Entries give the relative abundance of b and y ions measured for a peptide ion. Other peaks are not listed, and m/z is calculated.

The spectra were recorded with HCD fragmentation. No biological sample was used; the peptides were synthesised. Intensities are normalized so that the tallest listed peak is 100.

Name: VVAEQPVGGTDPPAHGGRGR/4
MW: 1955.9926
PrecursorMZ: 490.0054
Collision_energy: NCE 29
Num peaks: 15
199.144 7 b2
270.181 2 b3
302.167 5 y9(3+)
399.224 3 b4
404.220 6 y8(2+)
452.747 100 y9(2+)
477.580 4 y15(3+)
510.260 3 y10(2+)
527.282 12 b5
589.295 3 y12(2+)
617.805 33 y13(2+)
624.335 4 b6
667.340 3 y14(2+)
715.866 8 y15(2+)
904.486 3 y9

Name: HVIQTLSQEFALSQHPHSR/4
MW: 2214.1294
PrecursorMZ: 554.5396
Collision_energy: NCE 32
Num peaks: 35
175.119 8 y1
237.135 24 b2
239.642 6 b4(2+)
248.635 2 y4(2+)
262.151 12 y2
290.166 6 b5(2+)
317.164 6 y5(2+)
346.708 5 b6(2+)
350.219 17 b3
390.224 15 b7(2+)
399.210 6 y3
424.710 25 y7(2+)
478.277 27 b4
481.252 32 y8(2+)
496.263 100 y4
516.770 46 y9(2+)
518.775 8 b9(2+)
546.278 5 y14(3+)
579.325 68 b5
590.305 57 y10(2+)
592.309 2 b10(2+)
633.322 32 y5
654.826 36 y11(2+)
660.341 1 y17(3+)
692.409 20 b6
718.855 14 y12(2+)
761.380 13 y6
762.371 36 y13(2+)
779.441 7 b7
848.412 35 y7
907.500 5 b8
961.496 14 y8
1032.533 12 y9
1036.542 9 b9
1179.602 5 y10

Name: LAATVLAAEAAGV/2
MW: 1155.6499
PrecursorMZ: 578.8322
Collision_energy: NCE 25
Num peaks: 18
118.086 39 y1
175.108 100 y2
185.128 27 b2
246.145 31 y3
256.166 8 b3
317.182 20 y4
357.213 7 b4
446.225 18 y5
517.262 32 y6
569.366 20 b6
588.299 17 y7
640.403 17 b7
701.383 14 y8
711.440 15 b8
840.483 28 b9
911.520 37 b10
982.557 7 b11
1039.578 6 b12

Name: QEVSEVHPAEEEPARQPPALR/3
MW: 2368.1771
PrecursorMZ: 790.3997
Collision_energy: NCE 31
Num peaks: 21
175.119 11 y1
258.108 15 b2
357.177 7 b3
444.209 1 b4
503.301 14 y9(2+)
553.346 6 y5
567.823 9 y10(2+)
573.251 3 b5
632.344 7 y11(2+)
681.404 2 y6
696.865 3 y12(2+)
732.384 6 y13(2+)
780.910 100 y14(2+)
809.379 2 b7
849.440 49 y15(2+)
898.974 20 y16(2+)
963.495 8 y17(2+)
1005.595 3 y9
1007.011 29 y18(2+)
1056.545 16 y19(2+)
1121.067 2 y20(2+)

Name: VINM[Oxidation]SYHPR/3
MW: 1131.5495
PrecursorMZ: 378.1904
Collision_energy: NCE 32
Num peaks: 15
175.119 24 y1
205.119 5 y3(2+)
213.160 6 b2
272.172 100 y2
286.651 3 y4(2+)
330.167 4 y5(2+)
403.684 9 y6(2+)
409.231 40 y3
460.706 12 y7(2+)
517.248 2 y8(2+)
572.294 31 y4
659.326 73 y5
724.333 1 b6
806.361 7 y6
920.404 6 y7

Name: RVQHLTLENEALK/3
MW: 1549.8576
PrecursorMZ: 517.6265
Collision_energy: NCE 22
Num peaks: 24
147.113 15 y1
260.197 6 y2
261.151 36 b4(2+)
317.693 100 b5(2+)
331.234 8 y3
368.217 69 b6(2+)
384.235 6 b3
408.727 5 y7(2+)
424.759 13 b7(2+)
459.251 9 y8(2+)
489.280 15 b8(2+)
515.793 25 y9(2+)
521.294 94 b4
546.301 4 b9(2+)
584.322 2 y10(2+)
610.823 26 b10(2+)
634.378 9 b5
646.341 39 b11(2+)
702.883 20 b12(2+)
703.362 39 y6
735.426 2 b6
816.446 48 y7
917.494 92 y8
1030.578 9 y9

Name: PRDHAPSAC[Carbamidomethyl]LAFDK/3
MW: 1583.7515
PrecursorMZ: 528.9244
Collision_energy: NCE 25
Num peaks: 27
147.113 8 y1
253.627 15 b4(2+)
254.161 1 b2
262.140 4 y2
289.146 29 b5(2+)
337.672 7 b6(2+)
369.188 2 b3
377.184 2 y6(2+)
381.188 6 b7(2+)
409.208 4 y3
416.707 5 b8(2+)
480.245 7 y4
496.722 8 b9(2+)
504.745 100 y9(2+)
506.247 21 b4
540.263 10 y10(2+)
553.264 7 b10(2+)
577.284 59 b5
588.783 9 b11(2+)
593.329 5 y5
662.317 2 b12(2+)
719.830 10 b13(2+)
753.360 9 y6
824.397 8 y7
832.406 2 b8
911.429 13 y8
1008.482 22 y9

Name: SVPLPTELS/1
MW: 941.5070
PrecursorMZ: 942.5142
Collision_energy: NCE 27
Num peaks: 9
187.108 1 b2
284.160 10 b3
348.177 2 y3
397.245 3 b4
546.277 100 y5
659.361 3 y6
724.388 2 b7
756.414 60 y7
837.472 2 b8

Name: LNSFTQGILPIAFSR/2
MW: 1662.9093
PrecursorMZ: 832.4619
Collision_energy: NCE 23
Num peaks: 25
175.119 2 y1
228.134 10 b2
262.151 14 y2
315.166 10 b3
409.219 12 y3
462.235 7 b4
480.257 19 y4
563.282 10 b5
601.848 5 y11(2+)
675.382 2 y12(2+)
690.393 100 y6
718.898 10 y13(2+)
748.362 10 b7
775.920 2 y14(2+)
803.477 76 y7
861.446 24 b8
916.561 14 y8
973.583 52 y9
1101.641 21 y10
1184.667 5 b11
1202.689 21 y11
1255.704 2 b12
1349.758 5 y12
1402.773 2 b13
1436.790 2 y13

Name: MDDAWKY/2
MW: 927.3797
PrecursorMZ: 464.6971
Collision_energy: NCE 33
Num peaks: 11
182.081 42 y1
247.075 34 b2
310.176 100 y2
362.102 30 b3
374.160 1 b6(2+)
433.139 9 b4
496.255 24 y3
567.293 12 y4
619.218 2 b5
682.320 24 y5
797.346 41 y6